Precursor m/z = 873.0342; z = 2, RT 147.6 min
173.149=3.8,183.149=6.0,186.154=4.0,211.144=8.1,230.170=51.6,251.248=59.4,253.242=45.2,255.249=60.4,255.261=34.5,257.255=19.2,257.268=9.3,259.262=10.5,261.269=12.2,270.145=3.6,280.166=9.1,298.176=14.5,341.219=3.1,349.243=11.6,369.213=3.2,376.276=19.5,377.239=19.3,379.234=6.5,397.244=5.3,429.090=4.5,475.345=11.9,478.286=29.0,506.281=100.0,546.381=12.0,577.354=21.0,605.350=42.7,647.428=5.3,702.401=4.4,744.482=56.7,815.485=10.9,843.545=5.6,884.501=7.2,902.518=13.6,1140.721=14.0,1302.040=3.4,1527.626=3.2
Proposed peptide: (+229.16)-FEVPISVPTAVK(+229.16) 99%
Modified residues: a TMT 6/10/11-plex tag on the N-terminus and a TMT 6/10/11-plex tag on K12
Molecular formula: C77[13C]8H139N15[15N]2O21
Calculated mass: 1744.0541 Da
Bond coverage: 11 of 11
Source protein: Alpha glucosidase 2 (A0A3Q2D1K1)
Order not fixed by the main ion series: none
Peak identities: 183.149 internal PI-CO, 211.144 internal PI, 230.170 whole tag, 270.145 internal PTA, 280.166 internal PIS-H2O, 298.176 internal PIS, 349.243 a1, 369.213 internal VPTA, 376.276 y1, 377.239 b1, 397.244 internal VPIS, 475.345 y2, 478.286 a2, 506.281 b2, 546.381 y3, 577.354 a3, 605.350 b3, 647.428 y4, 702.401 b4, 744.482 y5, 815.485 b5, 843.545 y6, 884.501 b6-H2O, 902.518 b6, 1140.721 y9

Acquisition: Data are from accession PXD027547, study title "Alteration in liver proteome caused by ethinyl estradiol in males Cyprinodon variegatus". The sample comes from Cyprinodon variegatus. Sample details: run type: fraction series; material: liver; sex: male; TMT mix: 5 ethinyl estradiol 100 ng/L pools and 5 solvent control (DMSO) pools; time: 7 days exposure. Cleavage enzyme: trypsin. Instrument = LTQ Orbitrap Elite.